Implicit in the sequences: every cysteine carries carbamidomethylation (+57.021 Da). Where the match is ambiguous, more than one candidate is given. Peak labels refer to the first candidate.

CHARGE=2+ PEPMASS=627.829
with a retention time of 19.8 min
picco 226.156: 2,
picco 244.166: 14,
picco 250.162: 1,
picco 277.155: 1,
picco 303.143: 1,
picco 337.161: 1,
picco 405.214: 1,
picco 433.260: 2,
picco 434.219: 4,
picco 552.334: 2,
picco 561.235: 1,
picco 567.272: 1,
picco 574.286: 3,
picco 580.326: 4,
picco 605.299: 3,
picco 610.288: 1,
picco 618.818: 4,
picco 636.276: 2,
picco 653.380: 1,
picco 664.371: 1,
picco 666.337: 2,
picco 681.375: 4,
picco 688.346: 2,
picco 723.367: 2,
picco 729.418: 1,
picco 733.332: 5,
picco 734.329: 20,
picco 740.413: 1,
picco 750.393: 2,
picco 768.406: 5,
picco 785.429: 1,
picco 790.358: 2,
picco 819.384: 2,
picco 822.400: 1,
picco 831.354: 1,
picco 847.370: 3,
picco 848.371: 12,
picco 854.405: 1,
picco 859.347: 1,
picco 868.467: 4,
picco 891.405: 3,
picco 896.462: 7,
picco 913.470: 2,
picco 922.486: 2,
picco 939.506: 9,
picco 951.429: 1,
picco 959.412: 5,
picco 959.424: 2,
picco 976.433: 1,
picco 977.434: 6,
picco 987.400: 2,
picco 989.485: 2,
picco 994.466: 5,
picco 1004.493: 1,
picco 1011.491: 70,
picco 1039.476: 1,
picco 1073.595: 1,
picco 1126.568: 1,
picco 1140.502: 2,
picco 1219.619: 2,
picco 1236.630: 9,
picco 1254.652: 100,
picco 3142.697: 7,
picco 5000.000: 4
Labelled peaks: {"y2-H2O": 226.156, "y2": 244.166, "b2-NH3": 303.143, "b3": 433.260, "a4": 552.334, "y5": 574.286, "b4": 580.326, "prec-H2O++": 618.818, "a5": 653.380, "b5": 681.375, "a6": 740.413, "b6-H2O": 750.393, "b6": 768.406, "y7": 822.400, "a7": 868.467, "b7": 896.462, "b8-NH3": 994.466, "b8": 1011.491, "prec": 1254.652}
Leading candidate: RYIFTSQDPK
Conf.: 0.99
Runners-up: n/a
Modifications: none
Elemental formula: C57H87N15O17
Theoretical neutral mass: 1253.6404 Da
Matched intensity: 63%
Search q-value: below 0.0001
Stretches of unproven order: R1-I3, P9-K10

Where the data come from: The biological material was derived from Adineta vaga. Sample conditions: material: whole animal soluble protein extract. For digestion, trypsin was used. Tandem mass spectra were obtained on timsTOF Pro.